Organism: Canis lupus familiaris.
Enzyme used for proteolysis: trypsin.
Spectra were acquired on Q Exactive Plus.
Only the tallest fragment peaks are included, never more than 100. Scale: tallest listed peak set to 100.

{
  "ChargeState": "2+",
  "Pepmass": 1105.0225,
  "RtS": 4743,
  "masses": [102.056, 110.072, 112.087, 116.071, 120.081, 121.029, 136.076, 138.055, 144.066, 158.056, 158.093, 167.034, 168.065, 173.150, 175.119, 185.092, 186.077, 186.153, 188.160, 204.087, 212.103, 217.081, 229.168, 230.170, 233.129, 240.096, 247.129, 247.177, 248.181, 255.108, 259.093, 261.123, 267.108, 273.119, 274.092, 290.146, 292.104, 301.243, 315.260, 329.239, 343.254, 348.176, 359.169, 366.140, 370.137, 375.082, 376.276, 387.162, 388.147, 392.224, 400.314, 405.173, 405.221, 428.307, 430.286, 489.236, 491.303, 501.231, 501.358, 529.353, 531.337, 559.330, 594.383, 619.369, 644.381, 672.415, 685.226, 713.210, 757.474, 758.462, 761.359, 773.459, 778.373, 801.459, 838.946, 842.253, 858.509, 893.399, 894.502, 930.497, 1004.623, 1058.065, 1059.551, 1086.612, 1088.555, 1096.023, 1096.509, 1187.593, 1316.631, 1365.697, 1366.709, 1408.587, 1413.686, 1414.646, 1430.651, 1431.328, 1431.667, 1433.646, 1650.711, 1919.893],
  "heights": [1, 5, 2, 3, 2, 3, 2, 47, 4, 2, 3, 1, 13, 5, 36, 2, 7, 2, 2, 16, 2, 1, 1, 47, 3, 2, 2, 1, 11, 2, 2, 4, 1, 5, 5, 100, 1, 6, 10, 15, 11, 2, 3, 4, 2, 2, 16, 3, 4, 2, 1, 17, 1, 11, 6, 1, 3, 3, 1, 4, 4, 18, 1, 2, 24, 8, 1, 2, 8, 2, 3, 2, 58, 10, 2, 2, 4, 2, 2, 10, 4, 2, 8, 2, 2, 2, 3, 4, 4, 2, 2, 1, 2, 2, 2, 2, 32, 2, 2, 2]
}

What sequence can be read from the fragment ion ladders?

A neutral mass of 2208.030 Da follows from the precursor at m/z 1105.0225 with charge 2+.

y ladder, read from the C-terminal end, beginning with water plus a proton (19.018):
y1 175.119: +156.101 = R
y2 290.146: +115.027 = D
y3 405.173: +115.027 = tentatively D
y ion 778.373: +373.200 = an open gap
y ion 893.399: +115.026 = D
y ion 1408.587: +515.188 = an open gap
y ion 1650.711: +242.124 = a gap (could be E + L/I, in either order)
Last y ion to whole peptide (MH+): 558.33 = an open gap

The b ions, taken from the N-terminus, build up from a proton (1.007):
b1 343.254: +342.247 = L/I with the terminal +229.16
b2 430.286: +87.032 = S
b3 559.330: +129.044 = E
b4 672.415: +113.085 = L/I
b5 801.459: +129.044 = E
b6 930.497: +129.038 = E
b8 1187.593: +257.096 = a gap (could be C(+57.02) + P, or E + Q, in either order)
b9 1316.631: +129.038 = E
b10 1431.667: +115.036 = D
b ion 1919.893: +488.226 = an open gap
Subtracting water and the last b ion from MH+: 271.13 = a gap (could be D + R, in either order)

Putting the steps together: (tmt)-LSELEE[257.096 Da]ED[373.200 Da][115.027 Da]DR. This is not a full sequence. Each L may be isoleucine.

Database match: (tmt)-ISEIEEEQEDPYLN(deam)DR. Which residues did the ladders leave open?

257.096 = EQ (calculated 257.101)
373.200 = PYL (calculated 373.200)
115.027 = N(deam) (calculated 115.027)
The peptide's calculated mass is 2208.027 Da.

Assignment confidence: 99%
Fragment annotation:
m/z 175.119: y1
m/z 290.146: y2
m/z 405.173: y3
m/z 778.373: y6
m/z 893.399: y7
m/z 1408.587: y11
m/z 1650.711: y13
m/z 343.254: b1
m/z 430.286: b2
m/z 559.330: b3
m/z 672.415: b4
m/z 801.459: b5
m/z 930.497: b6
m/z 1187.593: b8
m/z 1316.631: b9
m/z 1431.667: b10
m/z 1919.893: b14
m/z 158.093: y1-17
m/z 273.119: y2-17
m/z 387.162: y3-18
m/z 388.147: y3-17
m/z 501.231: y4-17
m/z 1414.646: b10-17
m/z 315.260: a1
m/z 531.337: a3
m/z 773.459: a5
m/z 1096.023: prec-18^2+
m/z 1096.509: prec-17^2+
m/z 217.081: internal SE
m/z 233.129: internal PY-28
m/z 259.093: internal EE
m/z 261.123: internal PY
m/z 489.236: internal DPYL
m/z 102.056: immonium E
m/z 112.087: immonium R-17
m/z 136.076: immonium Y
m/z 230.170: intact tag